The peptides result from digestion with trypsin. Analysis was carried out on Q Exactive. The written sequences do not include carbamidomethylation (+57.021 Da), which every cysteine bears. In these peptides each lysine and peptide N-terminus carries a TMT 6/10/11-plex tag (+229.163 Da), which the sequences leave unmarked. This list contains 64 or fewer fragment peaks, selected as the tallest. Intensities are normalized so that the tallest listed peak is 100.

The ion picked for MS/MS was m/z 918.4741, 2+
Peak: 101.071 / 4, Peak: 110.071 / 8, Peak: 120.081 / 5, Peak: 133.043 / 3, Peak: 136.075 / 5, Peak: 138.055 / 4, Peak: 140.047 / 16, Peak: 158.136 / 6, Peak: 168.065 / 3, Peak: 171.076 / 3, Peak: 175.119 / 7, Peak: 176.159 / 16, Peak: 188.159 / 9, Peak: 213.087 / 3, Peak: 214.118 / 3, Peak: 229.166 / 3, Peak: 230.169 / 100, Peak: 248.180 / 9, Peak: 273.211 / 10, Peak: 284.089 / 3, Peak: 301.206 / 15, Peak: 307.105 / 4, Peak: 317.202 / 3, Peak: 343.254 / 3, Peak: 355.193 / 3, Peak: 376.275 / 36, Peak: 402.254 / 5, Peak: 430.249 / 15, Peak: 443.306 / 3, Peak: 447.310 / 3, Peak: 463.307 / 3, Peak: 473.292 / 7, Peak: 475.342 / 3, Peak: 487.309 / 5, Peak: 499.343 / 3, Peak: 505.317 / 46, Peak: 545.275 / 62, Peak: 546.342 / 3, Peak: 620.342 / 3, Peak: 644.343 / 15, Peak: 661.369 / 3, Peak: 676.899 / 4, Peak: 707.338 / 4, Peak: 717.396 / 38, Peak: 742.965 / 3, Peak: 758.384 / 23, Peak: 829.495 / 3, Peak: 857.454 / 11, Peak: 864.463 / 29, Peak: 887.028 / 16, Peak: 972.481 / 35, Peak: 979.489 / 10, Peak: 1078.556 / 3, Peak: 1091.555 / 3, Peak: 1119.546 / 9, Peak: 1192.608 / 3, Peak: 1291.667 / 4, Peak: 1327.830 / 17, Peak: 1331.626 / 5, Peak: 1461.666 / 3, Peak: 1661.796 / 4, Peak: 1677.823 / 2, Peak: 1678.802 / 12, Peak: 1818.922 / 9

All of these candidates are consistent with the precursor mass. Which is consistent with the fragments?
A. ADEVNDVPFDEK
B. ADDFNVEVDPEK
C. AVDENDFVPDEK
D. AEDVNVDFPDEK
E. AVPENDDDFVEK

It is D, AEDVNVDFPDEK. The b and y ion matches total 13 for A, 6 for B, 11 for C, 18 for D and 4 for E.

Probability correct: 0.99
Peak assignments: {"F immonium": 120.08, "int PD": 213.09, "int VN": 214.12, "whole tag": 230.17, "a1": 273.21, "b1": 301.21, "y1": 376.28, "a2": 402.25, "b2": 430.25, "y2-18": 487.31, "y2": 505.32, "b3": 545.28, "y3": 620.34, "b4": 644.34, "y4": 717.40, "b5": 758.38, "b6": 857.45, "y5": 864.46, "b7": 972.48, "y6": 979.49, "y7": 1078.56, "a8": 1091.56, "b8": 1119.55, "y8": 1192.61, "y9": 1291.67, "b10": 1331.63}